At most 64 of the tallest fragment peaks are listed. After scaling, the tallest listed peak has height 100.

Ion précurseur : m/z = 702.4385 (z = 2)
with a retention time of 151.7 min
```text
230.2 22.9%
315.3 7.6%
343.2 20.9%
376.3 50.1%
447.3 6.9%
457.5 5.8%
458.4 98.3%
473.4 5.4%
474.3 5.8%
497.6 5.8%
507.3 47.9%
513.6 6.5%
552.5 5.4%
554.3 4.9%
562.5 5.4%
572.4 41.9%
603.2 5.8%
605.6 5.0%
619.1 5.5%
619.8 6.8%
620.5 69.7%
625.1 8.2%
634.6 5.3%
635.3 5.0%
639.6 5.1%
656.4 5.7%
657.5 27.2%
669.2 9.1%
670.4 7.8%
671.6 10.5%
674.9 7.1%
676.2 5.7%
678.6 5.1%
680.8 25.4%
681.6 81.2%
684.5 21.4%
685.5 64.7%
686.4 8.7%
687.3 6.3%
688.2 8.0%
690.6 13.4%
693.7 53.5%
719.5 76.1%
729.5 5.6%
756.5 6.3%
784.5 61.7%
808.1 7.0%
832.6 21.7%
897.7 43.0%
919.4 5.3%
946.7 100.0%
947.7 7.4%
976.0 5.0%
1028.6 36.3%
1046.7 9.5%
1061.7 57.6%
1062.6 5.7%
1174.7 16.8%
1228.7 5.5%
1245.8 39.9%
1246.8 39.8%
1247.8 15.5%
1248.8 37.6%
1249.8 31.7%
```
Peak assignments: 376.3 [y1] | 507.3 [y2] | 620.5 [y3] | 719.5 [y4] | 832.6 [y5] | 946.7 [y6] | 1061.7 [y7] | 343.2 [b1] | 458.4 [b2] | 572.4 [b3] | 685.5 [b4] | 784.5 [b5] | 897.7 [b6] | 1028.6 [b7] | 554.3 [b3-H2O] | 315.3 [a1] | 657.5 [a4] | 756.5 [a5] | 693.7 [precursor-H2O^2] | 686.4 [b4 M+1] | 947.7 [y6 M+1] | 1062.6 [y7 M+1]
Proposed peptide: (+229.16)-IDNIVLMK(+229.16)
Reliability: confident
Mods: a TMT 6/10/11-plex tag on the N-terminus and a TMT 6/10/11-plex tag on K8
Molecular formula: C58[13C]8H116N12[15N]2O16S
Precursor error: +0.1 ppm
Bond coverage: 7 of 7
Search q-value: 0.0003
Protein: Probable RNA-binding protein 23 (RBM23, Q86U06)
Protein positions: 289-296
Species: Homo sapiens
Neutral mass: 1402.862 Da
Residues the ladder does not order: none

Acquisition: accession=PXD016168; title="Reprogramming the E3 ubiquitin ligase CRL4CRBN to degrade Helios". Sample organism: Homo sapiens. Conditions of this sample: run type: fraction series; strain: Jurkat; material: cells; health: T-cell acute lymphoblastic leukemia cell line; time: 4 hours; tmt channels: vehicle (DMSO) x3, ALV1 1 µM, ALV2 1 µM; fraction: 22. Proteolytic enzyme: trypsin. Acquired on Orbitrap Fusion Lumos with CID. Low-resolution MS/MS; allow 0.5 m/z on fragment masses.